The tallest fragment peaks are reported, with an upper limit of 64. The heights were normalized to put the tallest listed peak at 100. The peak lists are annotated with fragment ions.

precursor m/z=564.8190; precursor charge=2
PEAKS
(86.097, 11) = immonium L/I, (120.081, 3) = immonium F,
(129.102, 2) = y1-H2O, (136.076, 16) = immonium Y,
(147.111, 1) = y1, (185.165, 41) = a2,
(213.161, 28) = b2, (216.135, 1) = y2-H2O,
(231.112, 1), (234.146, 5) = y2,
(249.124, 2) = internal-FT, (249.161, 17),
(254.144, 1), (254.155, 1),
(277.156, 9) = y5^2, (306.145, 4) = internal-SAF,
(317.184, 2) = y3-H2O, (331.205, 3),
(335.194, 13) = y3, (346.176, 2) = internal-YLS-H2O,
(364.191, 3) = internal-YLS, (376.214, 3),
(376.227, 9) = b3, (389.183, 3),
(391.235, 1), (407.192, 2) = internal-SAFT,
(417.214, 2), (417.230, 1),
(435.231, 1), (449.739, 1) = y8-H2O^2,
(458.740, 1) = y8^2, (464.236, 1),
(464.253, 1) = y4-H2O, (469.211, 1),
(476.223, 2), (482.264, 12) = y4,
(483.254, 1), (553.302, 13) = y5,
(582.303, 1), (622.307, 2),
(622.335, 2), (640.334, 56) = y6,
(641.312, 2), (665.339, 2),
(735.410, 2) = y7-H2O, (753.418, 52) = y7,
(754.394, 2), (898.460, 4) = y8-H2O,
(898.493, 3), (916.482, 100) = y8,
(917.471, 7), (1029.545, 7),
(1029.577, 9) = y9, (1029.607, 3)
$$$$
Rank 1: VLYLSAFTSK
Estimated probability: 99%
PTMs: none
Molecular formula: C54H85N11O15
Precursor error: +0.7 ppm
Intensity explained: 85%
Bond coverage: 9 of 9
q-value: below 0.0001
From protein: Thy-1 membrane glycoprotein (THY1, P04216)
Protein positions: 88-97
Organism: Homo sapiens
Observed mass: 1127.623 Da
Order taken from the database: none

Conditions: The sample originates from Homo sapiens. The sample was digested using trypsin. Instrument | TripleTOF 5600.